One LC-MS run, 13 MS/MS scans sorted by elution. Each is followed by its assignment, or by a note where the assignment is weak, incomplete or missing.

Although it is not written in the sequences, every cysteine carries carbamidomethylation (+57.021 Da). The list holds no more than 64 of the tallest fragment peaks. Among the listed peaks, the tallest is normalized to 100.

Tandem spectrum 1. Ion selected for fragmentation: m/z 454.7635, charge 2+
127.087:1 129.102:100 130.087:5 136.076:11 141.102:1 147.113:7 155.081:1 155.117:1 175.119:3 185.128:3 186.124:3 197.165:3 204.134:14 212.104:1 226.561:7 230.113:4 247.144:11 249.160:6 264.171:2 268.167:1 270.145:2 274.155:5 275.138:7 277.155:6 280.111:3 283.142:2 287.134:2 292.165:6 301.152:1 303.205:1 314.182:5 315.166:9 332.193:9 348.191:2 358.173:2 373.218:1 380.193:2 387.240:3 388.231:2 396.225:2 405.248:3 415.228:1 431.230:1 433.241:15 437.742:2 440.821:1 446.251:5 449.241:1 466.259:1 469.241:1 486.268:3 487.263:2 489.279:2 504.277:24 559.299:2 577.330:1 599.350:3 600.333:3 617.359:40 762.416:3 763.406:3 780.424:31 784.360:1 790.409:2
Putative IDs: {"KYIGKGDK": 0.60}
Peaks accounted for: 129.102 [y1-H2O+], 617.359 [y6+], 780.424 [y7+], 504.277 [y5+], 136.076 [Y immonium], 147.113 [y1+], 275.138 [b2-NH3+], 292.165 [b2+], 446.251 [p-NH3++], 130.087 [y1-NH3+], 274.155 [b2-H2O+], 486.268 [y5-H2O+], 387.240 [b3-H2O+], 599.350 [y6-H2O+], 600.333 [y6-NH3+], 763.406 [y7-NH3+], 762.416 [b7+], 405.248 [b3+], 358.173 [GKGD internal], 264.171 [a2+], 301.152 [y3-H2O+]

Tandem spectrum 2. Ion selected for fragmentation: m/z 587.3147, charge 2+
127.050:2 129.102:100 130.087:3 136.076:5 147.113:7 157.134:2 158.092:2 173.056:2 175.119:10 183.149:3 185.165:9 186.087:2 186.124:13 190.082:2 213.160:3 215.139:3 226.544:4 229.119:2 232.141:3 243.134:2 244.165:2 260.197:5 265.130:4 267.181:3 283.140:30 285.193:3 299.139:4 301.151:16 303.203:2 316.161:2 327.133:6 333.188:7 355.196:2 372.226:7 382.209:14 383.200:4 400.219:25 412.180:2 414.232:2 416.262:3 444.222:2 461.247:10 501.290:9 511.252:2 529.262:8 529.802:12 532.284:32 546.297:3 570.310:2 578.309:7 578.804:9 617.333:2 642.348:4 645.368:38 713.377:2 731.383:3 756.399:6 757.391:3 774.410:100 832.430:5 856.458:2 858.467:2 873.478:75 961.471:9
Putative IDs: no confident match

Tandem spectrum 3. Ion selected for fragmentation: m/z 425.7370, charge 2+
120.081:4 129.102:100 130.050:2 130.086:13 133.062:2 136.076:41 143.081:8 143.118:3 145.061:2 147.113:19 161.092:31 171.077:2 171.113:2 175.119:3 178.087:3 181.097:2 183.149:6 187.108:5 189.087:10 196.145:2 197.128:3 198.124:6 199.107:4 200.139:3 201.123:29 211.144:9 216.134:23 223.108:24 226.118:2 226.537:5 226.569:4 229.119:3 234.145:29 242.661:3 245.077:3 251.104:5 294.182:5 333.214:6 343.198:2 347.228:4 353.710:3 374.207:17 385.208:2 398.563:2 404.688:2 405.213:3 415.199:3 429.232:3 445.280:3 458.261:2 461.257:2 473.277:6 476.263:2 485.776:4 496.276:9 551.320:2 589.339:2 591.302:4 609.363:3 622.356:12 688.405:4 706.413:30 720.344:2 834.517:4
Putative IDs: {"DIAKEFK": 0.30}
Peaks accounted for: 129.102 [y1-H2O+], 201.123 [a2+], 147.113 [y1+], 130.086 [y1-NH3+], 622.356 [y5+], 294.182 [y2+], 120.081 [F immonium], 229.119 [b2+], 405.213 [y3-H2O+], 551.320 [y4+]
Probable co-eluting peptide: TSYSKPLYVSK, 3+, precursor 424.90. Ions: 189.087 [b2+], 234.145 [y2+], 333.214 [y3+], 496.276 [y4+], 609.363 [y5+], 706.413 [y6+]

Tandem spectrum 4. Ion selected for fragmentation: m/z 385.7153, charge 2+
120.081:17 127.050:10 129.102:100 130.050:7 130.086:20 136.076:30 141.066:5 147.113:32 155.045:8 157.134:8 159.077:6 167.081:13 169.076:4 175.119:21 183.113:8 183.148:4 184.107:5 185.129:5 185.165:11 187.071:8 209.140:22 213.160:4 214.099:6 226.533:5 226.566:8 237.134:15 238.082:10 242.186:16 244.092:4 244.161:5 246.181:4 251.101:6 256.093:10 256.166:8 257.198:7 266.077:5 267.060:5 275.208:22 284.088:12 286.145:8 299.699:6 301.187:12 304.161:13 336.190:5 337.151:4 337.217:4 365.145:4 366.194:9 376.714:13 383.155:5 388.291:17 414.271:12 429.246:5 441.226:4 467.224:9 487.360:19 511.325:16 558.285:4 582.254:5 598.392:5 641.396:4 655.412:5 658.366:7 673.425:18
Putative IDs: {"QMPIGPK": 0.70}
Peaks accounted for: 129.102 [y1-H2O+], 147.113 [y1+], 130.086 [y1-NH3+], 511.325 [y5+], 376.714 [p-H2O++], 414.271 [y4+], 301.187 [y3+], 256.166 [y5++]

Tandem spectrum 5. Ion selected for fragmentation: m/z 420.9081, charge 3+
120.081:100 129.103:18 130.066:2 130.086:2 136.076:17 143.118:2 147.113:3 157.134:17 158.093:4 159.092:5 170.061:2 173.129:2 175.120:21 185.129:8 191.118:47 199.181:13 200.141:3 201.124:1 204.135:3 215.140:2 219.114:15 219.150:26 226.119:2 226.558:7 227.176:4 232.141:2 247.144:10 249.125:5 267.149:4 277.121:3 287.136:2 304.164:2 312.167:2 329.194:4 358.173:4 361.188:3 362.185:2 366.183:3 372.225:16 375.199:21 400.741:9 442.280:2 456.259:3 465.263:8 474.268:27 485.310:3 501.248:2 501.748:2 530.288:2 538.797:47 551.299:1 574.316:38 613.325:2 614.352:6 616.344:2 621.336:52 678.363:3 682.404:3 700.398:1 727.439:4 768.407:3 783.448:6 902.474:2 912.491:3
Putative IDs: {"LAFETTRLPGR": 0.98}
Molecular formula: C56H93N17O16
Matched intensity: 45%
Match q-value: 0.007
Peaks accounted for: 120.081 [F immonium], 538.797 [y9++], 574.316 [y10++], 175.120 [y1+], 157.134 [a2+], 400.741 [y7++], 465.263 [y8++], 185.129 [b2+], 783.448 [y7-NH3+], 249.125 [FE-CO internal], 329.194 [y3+], 158.093 [y1-NH3+], 912.491 [y8-NH3+], 682.404 [y6-NH3+], 277.121 [FE internal], 456.259 [y8-H2O++], 530.288 [y9-NH3++], 232.141 [y2+], 442.280 [y4+], 312.167 [y3-NH3+]
Probable co-eluting peptide: AFFVAER, 2+, precursor 420.23. Ions: 219.114 [b2+], 304.164 [y2+], 366.183 [b3+], 375.199 [y3+], 474.268 [y4+], 621.336 [y5+], 768.407 [y6+]

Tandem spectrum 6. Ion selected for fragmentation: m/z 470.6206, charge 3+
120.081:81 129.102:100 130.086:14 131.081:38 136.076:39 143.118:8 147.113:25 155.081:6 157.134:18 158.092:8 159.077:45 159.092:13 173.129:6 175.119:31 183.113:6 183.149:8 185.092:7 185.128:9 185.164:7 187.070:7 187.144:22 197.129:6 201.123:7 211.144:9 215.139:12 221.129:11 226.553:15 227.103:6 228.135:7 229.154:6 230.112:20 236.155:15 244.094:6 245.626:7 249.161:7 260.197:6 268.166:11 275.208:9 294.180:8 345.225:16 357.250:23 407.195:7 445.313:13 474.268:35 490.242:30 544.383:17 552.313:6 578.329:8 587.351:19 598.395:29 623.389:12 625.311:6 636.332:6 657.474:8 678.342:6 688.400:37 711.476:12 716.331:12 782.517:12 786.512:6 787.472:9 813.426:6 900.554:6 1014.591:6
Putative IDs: {"VKNAPLVTIEGLR": 0.99}
Molecular formula: C63H112N18O18
Matched intensity: 19%
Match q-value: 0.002
Peaks accounted for: 688.400 [y6+], 474.268 [y4+], 175.119 [y1+], 587.351 [y5+], 345.225 [y3+], 623.389 [b6+], 211.144 [b2-NH3+], 787.472 [y7+], 294.180 [y5++], 158.092 [y1-NH3+], 900.554 [y8+]

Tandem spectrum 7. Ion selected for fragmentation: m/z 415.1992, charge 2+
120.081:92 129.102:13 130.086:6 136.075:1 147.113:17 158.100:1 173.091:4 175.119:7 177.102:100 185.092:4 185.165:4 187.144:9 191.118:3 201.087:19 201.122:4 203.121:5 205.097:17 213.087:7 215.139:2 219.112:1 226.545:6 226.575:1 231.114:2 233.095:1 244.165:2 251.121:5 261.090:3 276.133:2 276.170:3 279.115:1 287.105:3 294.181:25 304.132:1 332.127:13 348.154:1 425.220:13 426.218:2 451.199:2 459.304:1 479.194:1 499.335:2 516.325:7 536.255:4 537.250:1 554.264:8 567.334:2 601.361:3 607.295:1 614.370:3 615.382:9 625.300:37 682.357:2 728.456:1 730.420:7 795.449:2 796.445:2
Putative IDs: {"GFAEMFK": 0.85}
Molecular formula: C39H56N8O10S
Matched intensity: 79%
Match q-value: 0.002
Peaks accounted for: 177.102 [a2+], 120.081 [F immonium], 625.300 [y5+], 294.181 [y2+], 201.087 [AE internal], 147.113 [y1+], 205.097 [b2+], 425.220 [y3+], 129.102 [y1-H2O+], 332.127 [AEM internal], 554.264 [y4+], 130.086 [y1-NH3+], 251.121 [MF-CO internal], 536.255 [y4-H2O+], 173.091 [AE-CO internal], 191.118 [FA-CO internal], 276.170 [y2-H2O+], 261.090 [EM internal], 276.133 [b3+], 279.115 [MF internal], 607.295 [y5-H2O+], 233.095 [EM-CO internal], 219.112 [FA internal], 348.154 [FAE internal], 479.194 [FAEM internal]

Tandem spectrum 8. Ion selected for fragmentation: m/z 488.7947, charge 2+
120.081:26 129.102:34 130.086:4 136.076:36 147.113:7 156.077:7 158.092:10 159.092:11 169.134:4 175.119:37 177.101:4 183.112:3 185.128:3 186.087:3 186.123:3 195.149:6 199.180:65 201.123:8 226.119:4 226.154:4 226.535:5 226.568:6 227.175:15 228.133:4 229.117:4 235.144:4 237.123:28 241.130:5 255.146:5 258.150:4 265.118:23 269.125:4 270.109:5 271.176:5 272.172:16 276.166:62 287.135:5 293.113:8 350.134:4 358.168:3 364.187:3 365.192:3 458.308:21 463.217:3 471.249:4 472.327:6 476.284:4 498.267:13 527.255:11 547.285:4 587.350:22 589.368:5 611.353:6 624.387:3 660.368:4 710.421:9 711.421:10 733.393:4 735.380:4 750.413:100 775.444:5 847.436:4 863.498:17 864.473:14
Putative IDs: {"IIYEGLIR": 0.90}
Molecular formula: C46H77N11O12
Matched intensity: 48%
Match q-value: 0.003
Peaks accounted for: 750.413 [y6+], 199.180 [a2+], 175.119 [y1+], 136.076 [Y immonium], 265.118 [YE-CO internal], 587.350 [y5+], 458.308 [y4+], 863.498 [y7+], 227.175 [b2+], 158.092 [y1-NH3+], 293.113 [YE internal], 271.176 [y2-NH3+], 350.134 [YEG internal], 733.393 [y6-NH3+], 463.217 [IYEG internal]

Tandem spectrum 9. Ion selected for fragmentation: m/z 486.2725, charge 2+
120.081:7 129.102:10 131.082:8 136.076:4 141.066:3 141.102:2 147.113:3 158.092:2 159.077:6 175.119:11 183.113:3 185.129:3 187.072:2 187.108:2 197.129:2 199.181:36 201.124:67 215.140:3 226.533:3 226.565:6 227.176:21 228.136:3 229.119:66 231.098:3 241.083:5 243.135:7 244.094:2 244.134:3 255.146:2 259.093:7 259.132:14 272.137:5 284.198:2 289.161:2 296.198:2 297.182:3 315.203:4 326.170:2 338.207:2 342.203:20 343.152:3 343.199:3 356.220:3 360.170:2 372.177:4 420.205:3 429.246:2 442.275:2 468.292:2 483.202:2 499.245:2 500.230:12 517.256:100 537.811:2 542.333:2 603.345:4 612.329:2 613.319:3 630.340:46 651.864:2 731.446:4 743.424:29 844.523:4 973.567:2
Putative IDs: {"DLIIPMNR": 0.45, "DIIIPMNR": 0.45}
Mass alone cannot separate the I and L versions.
Peaks accounted for, taking the likeliest candidate: 517.256 [y4+], 201.124 [a2+], 229.119 [b2+], 630.340 [y5+], 199.181 [LI-CO internal], 743.424 [y6+], 227.176 [LI internal], 342.203 [b3+], 259.132 [y4++], 500.230 [y4-NH3+], 175.119 [y1+], 272.137 [y2-NH3+], 420.205 [y3+], 613.319 [y5-NH3+], 289.161 [y2+], 158.092 [y1-NH3+], 499.245 [y4-H2O+]

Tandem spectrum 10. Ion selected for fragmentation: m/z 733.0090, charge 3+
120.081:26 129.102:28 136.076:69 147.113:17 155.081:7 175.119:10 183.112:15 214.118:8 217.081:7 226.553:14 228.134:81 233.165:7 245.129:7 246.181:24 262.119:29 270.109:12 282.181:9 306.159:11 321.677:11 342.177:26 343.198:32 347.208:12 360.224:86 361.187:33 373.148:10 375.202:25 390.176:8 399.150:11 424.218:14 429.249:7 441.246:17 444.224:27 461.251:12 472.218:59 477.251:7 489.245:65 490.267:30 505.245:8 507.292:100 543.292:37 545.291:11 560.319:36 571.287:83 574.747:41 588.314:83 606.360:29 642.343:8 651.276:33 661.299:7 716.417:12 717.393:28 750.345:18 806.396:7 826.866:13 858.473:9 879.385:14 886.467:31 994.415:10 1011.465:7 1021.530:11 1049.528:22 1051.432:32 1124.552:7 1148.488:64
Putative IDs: unassigned

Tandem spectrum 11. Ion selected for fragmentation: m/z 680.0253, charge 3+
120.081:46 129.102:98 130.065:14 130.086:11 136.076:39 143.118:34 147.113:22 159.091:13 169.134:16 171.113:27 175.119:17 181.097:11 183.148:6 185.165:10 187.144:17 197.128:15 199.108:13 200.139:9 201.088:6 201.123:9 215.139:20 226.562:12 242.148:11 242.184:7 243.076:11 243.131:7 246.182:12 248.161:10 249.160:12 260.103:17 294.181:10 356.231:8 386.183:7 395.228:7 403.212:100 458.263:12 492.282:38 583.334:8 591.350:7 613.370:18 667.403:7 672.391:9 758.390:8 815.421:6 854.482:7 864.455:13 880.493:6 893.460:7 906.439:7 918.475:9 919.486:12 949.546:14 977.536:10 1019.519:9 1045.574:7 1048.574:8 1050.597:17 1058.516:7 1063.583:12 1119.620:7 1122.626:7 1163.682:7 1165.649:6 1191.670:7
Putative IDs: unassigned

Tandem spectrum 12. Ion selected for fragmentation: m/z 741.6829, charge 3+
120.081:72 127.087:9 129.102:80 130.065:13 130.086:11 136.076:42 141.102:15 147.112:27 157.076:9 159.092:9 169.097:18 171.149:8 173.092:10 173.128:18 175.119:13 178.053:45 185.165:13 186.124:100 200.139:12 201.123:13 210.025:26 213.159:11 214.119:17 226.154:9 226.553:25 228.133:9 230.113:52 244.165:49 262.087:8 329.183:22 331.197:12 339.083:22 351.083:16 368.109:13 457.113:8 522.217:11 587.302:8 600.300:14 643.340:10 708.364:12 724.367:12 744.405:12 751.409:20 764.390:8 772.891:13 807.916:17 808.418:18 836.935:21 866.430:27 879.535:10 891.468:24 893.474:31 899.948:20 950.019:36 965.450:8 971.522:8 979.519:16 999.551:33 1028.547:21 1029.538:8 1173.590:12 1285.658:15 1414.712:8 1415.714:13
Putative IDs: none found

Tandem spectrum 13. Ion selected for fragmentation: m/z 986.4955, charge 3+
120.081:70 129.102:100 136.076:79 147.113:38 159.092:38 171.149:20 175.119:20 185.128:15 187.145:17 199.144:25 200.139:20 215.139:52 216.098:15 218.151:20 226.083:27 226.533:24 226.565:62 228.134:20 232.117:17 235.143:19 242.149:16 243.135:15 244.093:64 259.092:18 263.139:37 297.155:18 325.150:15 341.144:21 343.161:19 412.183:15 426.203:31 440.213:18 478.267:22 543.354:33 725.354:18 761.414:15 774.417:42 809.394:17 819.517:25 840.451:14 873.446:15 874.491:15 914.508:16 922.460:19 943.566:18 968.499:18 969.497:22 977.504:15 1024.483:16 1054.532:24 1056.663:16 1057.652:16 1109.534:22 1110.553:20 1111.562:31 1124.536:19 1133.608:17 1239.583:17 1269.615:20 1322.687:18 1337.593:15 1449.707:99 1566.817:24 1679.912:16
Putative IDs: {"ENVSFDPENVFLGAGVYYHYIPTVVK": 0.90}
Molecular formula: C140H201N31O40
Matched intensity: 42%
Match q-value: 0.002
Peaks accounted for: 129.102 [y1-H2O+], 136.076 [Y immonium], 120.081 [F immonium], 244.093 [b2+], 215.139 [y4-NH3++], 147.113 [y1+], 543.354 [y5+], 426.203 [VYY internal], 226.083 [b2-H2O+], 1566.817 [y14+], 341.144 [PEN internal], 228.134 [AGV internal], 343.161 [b3+], 440.213 [PENV internal], 1133.608 [y20++], 1679.912 [y15+], 242.149 [LGA internal], 412.183 [b4-H2O+], 325.150 [b3-H2O+], 216.098 [a2+], 840.451 [y15++]

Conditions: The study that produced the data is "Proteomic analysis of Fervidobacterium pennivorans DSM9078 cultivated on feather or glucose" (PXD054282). Derived from Fervidobacterium pennivorans DSM 9078. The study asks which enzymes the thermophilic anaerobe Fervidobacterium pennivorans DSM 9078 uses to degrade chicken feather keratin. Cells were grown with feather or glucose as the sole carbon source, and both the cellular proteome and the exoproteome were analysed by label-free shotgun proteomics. Sample conditions: strain: DSM 9078; genome: CP003260. Proteolysis was carried out with trypsin. MS instrument: Orbitrap Exploris 480.